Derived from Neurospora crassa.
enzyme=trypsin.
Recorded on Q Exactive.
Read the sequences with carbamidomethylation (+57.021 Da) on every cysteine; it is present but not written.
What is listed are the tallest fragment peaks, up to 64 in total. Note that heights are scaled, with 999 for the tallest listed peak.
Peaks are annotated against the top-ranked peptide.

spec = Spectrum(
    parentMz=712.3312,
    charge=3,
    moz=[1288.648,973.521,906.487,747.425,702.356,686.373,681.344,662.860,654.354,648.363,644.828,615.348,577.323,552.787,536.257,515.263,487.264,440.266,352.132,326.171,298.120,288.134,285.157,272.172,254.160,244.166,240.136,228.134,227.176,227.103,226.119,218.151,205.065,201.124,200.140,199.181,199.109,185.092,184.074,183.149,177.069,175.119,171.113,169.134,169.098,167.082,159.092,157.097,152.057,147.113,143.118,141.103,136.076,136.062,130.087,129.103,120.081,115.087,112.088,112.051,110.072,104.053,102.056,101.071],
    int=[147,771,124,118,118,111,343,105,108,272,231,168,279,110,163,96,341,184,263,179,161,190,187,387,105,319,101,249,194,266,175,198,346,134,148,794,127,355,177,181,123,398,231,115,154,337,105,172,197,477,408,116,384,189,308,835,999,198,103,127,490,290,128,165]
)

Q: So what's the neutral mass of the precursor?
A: First m/z − 1.00728, then × 3: 2133.972 Da.

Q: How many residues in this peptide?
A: It has 19 residues.

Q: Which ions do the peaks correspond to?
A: 102.056 Imm-E; 104.053 Imm-M; 110.072 Imm-H; 112.088 Imm-R-NH3; 120.081 Imm-F; 175.119 y1; 177.069 a2; 205.065 b2; 254.160 y2-H2O; 272.172 y2; 285.157 internal NLG; 288.134 b3-CH4SO; 326.171 internal PEV; 352.132 b3; 440.266 y4-H3PO4; 487.264 y9-H3PO4^2; 515.263 b5-CH4SO; 536.257 y9^2; 552.787 y10-H3PO4^2; 577.323 y5-H3PO4; 644.828 y12-H3PO4^2; 648.363 y6-H3PO4; 747.425 y7-H3PO4; 973.521 y9-H3PO4; 1288.648 y12-H3PO4

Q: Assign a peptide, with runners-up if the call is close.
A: M[+15.9949]GFNLGLPSMPEVAHS[+79.9663]VPR
How sure: very high, 99%

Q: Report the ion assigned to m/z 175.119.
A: Ion: y1. m/z: 175.119. Corresponds to the last residue (R), charge 1+.

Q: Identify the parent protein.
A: FYVE-type domain-containing protein (NCU08974, Q7S2Z5), residues 282 to 300.